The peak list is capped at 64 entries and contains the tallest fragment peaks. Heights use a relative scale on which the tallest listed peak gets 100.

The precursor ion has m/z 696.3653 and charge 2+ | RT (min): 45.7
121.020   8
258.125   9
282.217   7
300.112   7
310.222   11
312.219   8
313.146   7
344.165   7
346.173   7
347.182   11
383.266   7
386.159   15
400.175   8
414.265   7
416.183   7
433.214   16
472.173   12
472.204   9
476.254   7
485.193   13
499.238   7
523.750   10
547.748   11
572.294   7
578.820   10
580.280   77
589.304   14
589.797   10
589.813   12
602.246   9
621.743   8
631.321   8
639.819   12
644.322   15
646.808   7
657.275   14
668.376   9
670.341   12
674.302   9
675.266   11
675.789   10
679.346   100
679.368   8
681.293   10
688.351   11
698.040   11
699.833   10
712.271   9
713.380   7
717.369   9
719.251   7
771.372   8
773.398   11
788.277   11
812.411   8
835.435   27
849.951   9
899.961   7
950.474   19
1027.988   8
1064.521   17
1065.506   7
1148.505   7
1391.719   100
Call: ITLNDGVVFSNGR
Chance of being right: 0.99
Modifications: none; Mass error: -3.2 ppm; Matched intensity: 47%; Measured neutral mass: 1390.716 Da
Ions assigned:
121.020   8 <none>
258.125   9 <none>
282.217   7 <none>
300.112   7 <none>
310.222   11 <none>
312.219   8 <none>
313.146   7 <none>
344.165   7 <none>
346.173   7 <none>
347.182   11 <none>
383.266   7 <none>
386.159   15 <none>
400.175   8 <none>
414.265   7 <none>
416.183   7 <y4-NH3>
433.214   16 <y4>
472.173   12 <none>
472.204   9 <none>
476.254   7 <none>
485.193   13 <none>
499.238   7 <none>
523.750   10 <y10-H2O^2>
547.748   11 <none>
572.294   7 <none>
578.820   10 <none>
580.280   77 <y5>
589.304   14 <y11^2>
589.797   10 <none>
589.813   12 <none>
602.246   9 <none>
621.743   8 <none>
631.321   8 <y12-NH3^2>
639.819   12 <y12^2>
644.322   15 <none>
646.808   7 <none>
657.275   14 <none>
668.376   9 <none>
670.341   12 <none>
674.302   9 <none>
675.266   11 <none>
675.789   10 <none>
679.346   100 <y6>
679.368   8 <none>
681.293   10 <none>
688.351   11 <none>
698.040   11 <none>
699.833   10 <none>
712.271   9 <none>
713.380   7 <b7>
717.369   9 <none>
719.251   7 <none>
771.372   8 <none>
773.398   11 <none>
788.277   11 <none>
812.411   8 <none>
835.435   27 <y8>
849.951   9 <none>
899.961   7 <none>
950.474   19 <y9>
1027.988   8 <none>
1064.521   17 <y10>
1065.506   7 <none>
1148.505   7 <none>
1391.719   100 <prec>

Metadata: Digestion protease: trypsin.